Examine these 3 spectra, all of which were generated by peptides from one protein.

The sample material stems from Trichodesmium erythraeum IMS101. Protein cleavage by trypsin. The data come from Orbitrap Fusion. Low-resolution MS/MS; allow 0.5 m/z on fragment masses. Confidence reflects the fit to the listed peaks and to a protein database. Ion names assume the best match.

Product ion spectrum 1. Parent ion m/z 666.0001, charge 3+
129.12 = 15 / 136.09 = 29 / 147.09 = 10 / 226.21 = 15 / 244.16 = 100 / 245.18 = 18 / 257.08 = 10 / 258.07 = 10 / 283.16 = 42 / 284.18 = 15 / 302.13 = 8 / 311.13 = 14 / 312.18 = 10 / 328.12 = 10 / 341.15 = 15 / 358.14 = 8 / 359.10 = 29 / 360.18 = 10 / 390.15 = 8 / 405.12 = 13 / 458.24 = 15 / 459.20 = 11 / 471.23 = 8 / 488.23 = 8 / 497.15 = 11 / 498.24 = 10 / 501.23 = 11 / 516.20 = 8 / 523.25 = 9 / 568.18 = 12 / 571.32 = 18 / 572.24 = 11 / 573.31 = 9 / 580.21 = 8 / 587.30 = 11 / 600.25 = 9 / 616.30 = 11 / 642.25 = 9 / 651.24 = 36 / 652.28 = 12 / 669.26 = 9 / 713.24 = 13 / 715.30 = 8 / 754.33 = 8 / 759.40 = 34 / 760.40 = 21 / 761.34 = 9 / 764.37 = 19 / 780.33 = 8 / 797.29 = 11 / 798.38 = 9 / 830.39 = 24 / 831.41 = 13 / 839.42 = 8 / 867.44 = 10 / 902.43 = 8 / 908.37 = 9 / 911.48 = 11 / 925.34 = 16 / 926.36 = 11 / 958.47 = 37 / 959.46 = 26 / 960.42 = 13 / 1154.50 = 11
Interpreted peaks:
mz,ion
147.09,y1 +K
244.16,y2 +P
359.10,y3 +D
458.24,y4 +V
571.32,y5 +L
759.40,y7 +GM
830.39,y8 +A
958.47,y10 +GA
600.25,y12^2+ +QL
311.13,b2 +YF
497.15,b4 +GE
568.18,b5 +A
669.26,b6 +T
797.29,b7 +Q
925.34,b8 +Q
713.24,b14^2+
129.12,y1-H2O
341.15,y3-H2O
651.24,b6-H2O
780.33,b7-NH3
908.37,b8-NH3
283.16,a2
136.09,imm(Y)
652.28,b6-H2O M+1
760.40,y7 M+1
831.41,y8 M+1
926.36,b8 M+1
959.46,y10 M+1
Best match: YFGEATQQLGAAGMLVDPK
Confidence in the match: firm, 99%

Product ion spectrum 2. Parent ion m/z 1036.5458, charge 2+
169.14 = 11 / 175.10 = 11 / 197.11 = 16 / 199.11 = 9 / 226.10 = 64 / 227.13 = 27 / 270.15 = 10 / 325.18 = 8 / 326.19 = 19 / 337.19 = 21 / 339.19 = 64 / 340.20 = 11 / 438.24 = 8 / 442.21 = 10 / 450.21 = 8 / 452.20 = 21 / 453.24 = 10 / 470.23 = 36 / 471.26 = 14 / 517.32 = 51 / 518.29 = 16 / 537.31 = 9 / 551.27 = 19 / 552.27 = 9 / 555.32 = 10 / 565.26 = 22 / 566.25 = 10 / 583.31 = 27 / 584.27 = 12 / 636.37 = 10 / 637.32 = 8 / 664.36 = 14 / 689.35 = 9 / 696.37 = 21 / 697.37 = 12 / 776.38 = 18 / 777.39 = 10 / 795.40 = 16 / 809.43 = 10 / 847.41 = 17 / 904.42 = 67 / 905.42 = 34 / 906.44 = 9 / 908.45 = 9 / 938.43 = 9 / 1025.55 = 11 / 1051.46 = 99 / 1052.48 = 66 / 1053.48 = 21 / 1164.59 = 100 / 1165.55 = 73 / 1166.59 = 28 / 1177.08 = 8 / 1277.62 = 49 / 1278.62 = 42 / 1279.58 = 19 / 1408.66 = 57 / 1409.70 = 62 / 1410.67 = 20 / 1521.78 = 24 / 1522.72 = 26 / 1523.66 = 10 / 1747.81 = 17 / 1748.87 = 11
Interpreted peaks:
mz,ion
175.10,y1 +R
517.32,y4 +LTQ
689.35,y6 +GD
776.38,y7 +S
847.41,y8 +A
904.42,y9 +G
1051.46,y10 +F
1164.59,y11 +I
1277.62,y12 +I
1408.66,y13 +M
1521.78,y14 +I
938.43,y17^2+ +EPQ
197.11,b2 +VP
326.19,b3 +E
551.27,b5 +PQ
664.36,b6 +I
795.40,b7 +M
908.45,b8 +I
169.14,a2
636.37,a6
518.29,y4 M+1
552.27,b5 M+1
905.42,y9 M+1
1052.48,y10 M+1
1165.55,y11 M+1
1278.62,y12 M+1
1409.70,y13 M+1
1522.72,y14 M+1
Best match: VPEPQIMIIFGASGDLTQR
Confidence in the match: firm, 99%

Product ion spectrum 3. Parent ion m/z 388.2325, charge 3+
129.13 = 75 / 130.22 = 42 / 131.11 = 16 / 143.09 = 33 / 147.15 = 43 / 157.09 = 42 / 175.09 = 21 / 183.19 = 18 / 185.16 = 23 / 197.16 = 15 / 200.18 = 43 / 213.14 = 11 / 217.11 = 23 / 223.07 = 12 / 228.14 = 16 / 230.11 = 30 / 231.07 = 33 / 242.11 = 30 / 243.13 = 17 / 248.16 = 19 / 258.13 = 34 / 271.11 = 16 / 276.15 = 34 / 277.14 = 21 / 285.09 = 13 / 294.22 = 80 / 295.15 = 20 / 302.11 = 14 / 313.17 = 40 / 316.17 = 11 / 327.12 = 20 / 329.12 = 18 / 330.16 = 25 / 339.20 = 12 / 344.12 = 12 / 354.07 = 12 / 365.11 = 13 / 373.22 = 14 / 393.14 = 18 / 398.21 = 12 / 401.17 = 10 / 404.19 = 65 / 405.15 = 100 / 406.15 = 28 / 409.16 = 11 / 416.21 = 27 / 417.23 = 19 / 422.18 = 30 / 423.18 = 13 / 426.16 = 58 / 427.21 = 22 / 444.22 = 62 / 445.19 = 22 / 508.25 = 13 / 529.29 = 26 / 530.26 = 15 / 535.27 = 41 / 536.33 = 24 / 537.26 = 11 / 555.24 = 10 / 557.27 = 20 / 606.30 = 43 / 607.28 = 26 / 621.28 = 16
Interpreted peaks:
mz,ion
147.15,y1 +K
294.22,y2 +F
422.18,y3 +Q
535.27,y4 +I
606.30,y5 +A
228.14,b2 +KV
444.22,b4 +SE
557.27,b5 +I
276.15,y2-H2O
404.19,y3-H2O
200.18,a2
426.16,b4-H2O or b8-H2O^2+
445.19,b4 M+1
Best match: KVSEIAIQFK
Confidence in the match: firm, 99%

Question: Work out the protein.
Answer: Glucose-6-phosphate 1-dehydrogenase (zwf, Q118F3).

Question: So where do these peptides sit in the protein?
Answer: VPEPQIMIIFGASGDLTQR (18-36), YFGEATQQLGAAGMLVDPK (141-159), KVSEIAIQFK (364-373).

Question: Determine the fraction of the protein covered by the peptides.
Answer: The protein has 509 residues and they cover 48 of them (9%).